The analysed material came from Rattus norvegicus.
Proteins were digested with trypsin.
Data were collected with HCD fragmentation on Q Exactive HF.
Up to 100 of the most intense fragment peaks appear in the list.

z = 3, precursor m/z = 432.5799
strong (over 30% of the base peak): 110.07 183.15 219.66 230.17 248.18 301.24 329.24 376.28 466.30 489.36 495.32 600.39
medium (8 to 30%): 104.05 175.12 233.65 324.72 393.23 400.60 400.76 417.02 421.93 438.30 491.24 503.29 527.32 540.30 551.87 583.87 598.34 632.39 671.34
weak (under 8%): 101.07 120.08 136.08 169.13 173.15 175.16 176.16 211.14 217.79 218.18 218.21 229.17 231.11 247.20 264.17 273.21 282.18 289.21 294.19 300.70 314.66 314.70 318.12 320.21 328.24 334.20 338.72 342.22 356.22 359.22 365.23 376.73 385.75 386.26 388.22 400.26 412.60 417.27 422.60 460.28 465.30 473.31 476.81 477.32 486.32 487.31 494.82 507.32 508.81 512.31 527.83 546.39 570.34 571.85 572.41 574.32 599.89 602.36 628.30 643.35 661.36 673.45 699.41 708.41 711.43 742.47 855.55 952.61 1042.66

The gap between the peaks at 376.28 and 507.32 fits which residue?
Subtraction gives 131.04, which matches the residue mass of methionine (M) (131.04).

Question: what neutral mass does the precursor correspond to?
1294.718 Da. Working: subtract the proton mass 1.00728 from the m/z, then multiply by 3.

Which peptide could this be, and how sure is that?
(tmt)-VMNSQMK(tmt)
Match probability: 95%

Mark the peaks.
101.07 Q immonium | 104.05 M immonium | 230.17 whole tag | 301.24 a1 | 329.24 b1 | 376.28 y1 | 460.28 b2 | 507.32 y2 | 574.32 b3 | 643.35 b4-H2O | 661.36 b4